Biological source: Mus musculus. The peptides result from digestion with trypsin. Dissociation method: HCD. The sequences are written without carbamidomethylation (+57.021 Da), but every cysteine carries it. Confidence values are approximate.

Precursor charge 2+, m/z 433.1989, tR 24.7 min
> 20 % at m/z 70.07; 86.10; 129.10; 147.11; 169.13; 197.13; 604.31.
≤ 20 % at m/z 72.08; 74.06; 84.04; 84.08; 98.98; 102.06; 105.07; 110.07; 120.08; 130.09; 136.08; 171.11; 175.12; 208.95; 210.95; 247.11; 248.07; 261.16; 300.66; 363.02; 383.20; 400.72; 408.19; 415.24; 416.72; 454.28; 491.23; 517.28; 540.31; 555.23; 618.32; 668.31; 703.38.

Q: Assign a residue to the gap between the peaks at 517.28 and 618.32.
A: With a residue mass of 101.05, threonine (T) matches the gap of 101.04.

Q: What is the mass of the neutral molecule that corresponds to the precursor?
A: 864.383 Da, obtained as 2 × (m/z − 1.00728).

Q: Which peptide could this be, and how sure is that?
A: SCTPCLK 90%

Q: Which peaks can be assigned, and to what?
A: y1 147.11 | y4 517.28 | y5 618.32 | b2 248.07 | y1-H2O 129.10 | y1-NH3 130.09 | y5-H2O^2 300.66 | Imm-P 70.07 | Imm-T 74.06 | Imm-K-NH3 84.08 | Imm-L/I 86.10